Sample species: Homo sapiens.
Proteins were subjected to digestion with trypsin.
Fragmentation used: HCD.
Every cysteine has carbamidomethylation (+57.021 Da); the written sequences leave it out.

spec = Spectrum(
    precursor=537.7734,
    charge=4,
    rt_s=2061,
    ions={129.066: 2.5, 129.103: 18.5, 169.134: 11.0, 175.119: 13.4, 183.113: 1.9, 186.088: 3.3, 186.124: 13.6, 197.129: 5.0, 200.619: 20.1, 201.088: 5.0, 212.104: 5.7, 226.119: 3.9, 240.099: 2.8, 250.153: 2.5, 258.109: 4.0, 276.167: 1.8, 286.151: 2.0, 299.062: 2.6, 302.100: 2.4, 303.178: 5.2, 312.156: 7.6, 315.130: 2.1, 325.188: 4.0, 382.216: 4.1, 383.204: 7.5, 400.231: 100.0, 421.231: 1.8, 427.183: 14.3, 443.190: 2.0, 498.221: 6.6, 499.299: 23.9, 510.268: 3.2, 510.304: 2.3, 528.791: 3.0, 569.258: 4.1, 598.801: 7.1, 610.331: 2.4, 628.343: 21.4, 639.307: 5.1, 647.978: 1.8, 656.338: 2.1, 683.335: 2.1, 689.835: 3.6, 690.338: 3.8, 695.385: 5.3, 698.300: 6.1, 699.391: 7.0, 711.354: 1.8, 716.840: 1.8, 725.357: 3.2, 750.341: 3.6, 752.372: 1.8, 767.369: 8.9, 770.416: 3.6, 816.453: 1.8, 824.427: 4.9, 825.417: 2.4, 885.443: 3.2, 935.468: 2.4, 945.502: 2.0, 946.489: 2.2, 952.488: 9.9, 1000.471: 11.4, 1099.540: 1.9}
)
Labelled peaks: int. PV-CO = 169.13, y1 = 175.12, int. GQ = 186.09, b2 = 186.12, int. PV = 197.13, y3++ = 200.62, int. AE = 201.09, int. PN = 212.10, int. QP = 226.12, int. QE-H2O = 240.10, y4++ = 250.15, int. QE = 258.11, y2-NH3 = 286.15, int. DDA = 302.10, y2 = 303.18, int. PVD = 312.16, int. GQE = 315.13, int. PNI = 325.19, y3-NH3 = 383.20, y3 = 400.23, int. PVDD = 427.18, int. GQEQ = 443.19, int. PVDDA = 498.22, y4 = 499.30, int. PNIGQ = 510.27, b5 = 510.30, int. PVDDAA = 569.26, y11++ = 598.80, y5-H2O = 610.33, y5 = 628.34, int. PNIGQE = 639.31, b13++ = 689.84, b13++ M+1 = 690.34, b7 = 695.39, b14-NH3++ = 716.84, b14++ = 725.36, y7 = 770.42, b8 = 824.43, y8 = 885.44, b9-NH3 = 935.47, b9 = 952.49, y9 = 1000.47, y10 = 1099.54
Best candidate: GKPNIGQEQPVDDAAEVPQR
Probability correct: 99%
PTMs: none
Share of listed intensity explained: 82%
Backbone bonds with an ion: 15 of 19
Protein: Protein OS-9 (OS9, Q13438)
Position in protein: 379-398
Taxon: Homo sapiens
Precursor neutral mass: 2147.064 Da
Residues whose order the peaks leave open: G1-K2, P3-I5, G6-Q7